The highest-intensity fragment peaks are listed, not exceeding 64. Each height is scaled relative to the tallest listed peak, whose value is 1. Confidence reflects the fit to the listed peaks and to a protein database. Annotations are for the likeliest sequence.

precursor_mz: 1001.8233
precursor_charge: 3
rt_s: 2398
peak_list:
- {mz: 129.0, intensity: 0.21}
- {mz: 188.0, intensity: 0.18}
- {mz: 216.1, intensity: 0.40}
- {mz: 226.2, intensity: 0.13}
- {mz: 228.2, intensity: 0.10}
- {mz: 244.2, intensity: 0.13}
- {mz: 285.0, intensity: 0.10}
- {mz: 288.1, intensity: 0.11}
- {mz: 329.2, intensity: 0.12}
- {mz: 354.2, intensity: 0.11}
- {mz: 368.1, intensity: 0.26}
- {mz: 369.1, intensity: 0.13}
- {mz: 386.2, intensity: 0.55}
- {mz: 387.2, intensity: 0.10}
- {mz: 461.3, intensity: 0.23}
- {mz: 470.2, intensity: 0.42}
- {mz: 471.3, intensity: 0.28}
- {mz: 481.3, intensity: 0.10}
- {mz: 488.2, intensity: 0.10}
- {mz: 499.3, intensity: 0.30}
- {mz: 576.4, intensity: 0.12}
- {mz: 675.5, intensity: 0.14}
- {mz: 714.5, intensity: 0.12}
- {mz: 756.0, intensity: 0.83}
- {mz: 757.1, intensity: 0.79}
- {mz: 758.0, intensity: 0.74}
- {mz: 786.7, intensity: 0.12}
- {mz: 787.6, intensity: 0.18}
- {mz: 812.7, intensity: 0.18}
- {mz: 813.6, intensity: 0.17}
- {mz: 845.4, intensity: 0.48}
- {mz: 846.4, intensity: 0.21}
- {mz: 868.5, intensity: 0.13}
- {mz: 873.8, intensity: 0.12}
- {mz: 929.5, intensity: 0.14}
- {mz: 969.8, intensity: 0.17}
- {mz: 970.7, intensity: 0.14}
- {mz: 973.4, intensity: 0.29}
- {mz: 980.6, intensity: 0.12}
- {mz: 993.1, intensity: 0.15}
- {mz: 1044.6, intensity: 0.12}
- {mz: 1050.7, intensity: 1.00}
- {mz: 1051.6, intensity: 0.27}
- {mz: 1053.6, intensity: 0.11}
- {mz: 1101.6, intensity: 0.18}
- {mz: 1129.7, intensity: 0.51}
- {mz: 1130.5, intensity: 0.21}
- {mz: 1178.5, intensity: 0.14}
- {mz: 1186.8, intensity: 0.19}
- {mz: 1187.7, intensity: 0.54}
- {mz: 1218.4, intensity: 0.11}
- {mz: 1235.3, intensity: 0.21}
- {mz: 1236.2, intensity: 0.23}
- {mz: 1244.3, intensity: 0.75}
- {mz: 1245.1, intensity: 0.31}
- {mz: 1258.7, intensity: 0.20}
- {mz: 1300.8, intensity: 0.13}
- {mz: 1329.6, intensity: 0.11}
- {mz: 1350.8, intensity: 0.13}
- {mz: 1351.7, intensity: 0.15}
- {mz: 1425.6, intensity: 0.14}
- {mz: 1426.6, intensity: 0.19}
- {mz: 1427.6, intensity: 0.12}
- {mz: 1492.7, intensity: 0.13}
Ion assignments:
y3 +WKK	461.3
y4 +D	576.4
y7 +PGD	845.4
y10 +TIK	1187.7
y11 +A	1258.7
y12 +A	1329.6
y19++	1050.7
y21++ +GT	1129.7
y23++ +NN[Deamidated]	1244.3
y24++ +I	1300.8
b2 +NT	216.1
y18-H2O++	993.1
b3-H2O	285.0
b4-H2O	386.2
b5-H2O	499.3
a2	188.0
y16++ or b17++	873.8
y8 or a10	973.4
y7 M+1	846.4
Interpretation: NTSTINN[Deamidated]GTPQQAQSMAATIKPGDDWKK
Probability correct: 40%
Alternative assignments: NTSTINNGTPQQ[Deamidated]AQSMAATIKPGDDWKK (confidence 25%); NTSTIN[Deamidated]NGTPQQAQSMAATIKPGDDWKK (confidence 10%); NTSTINNGTPQ[Deamidated]QAQSMAATIKPGDDWKK (confidence 10%)
The peaks do not settle the modification site.
From protein: Probable ATP-dependent RNA helicase DDX6 (Ddx6, P54823) | Residues: 47-74 | Organism: Mus musculus

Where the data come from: Proteolysis was carried out with trypsin. Instrument: Orbitrap Fusion (fragmentation by HCD). MS2 resolution: low (0.5 m/z tolerance).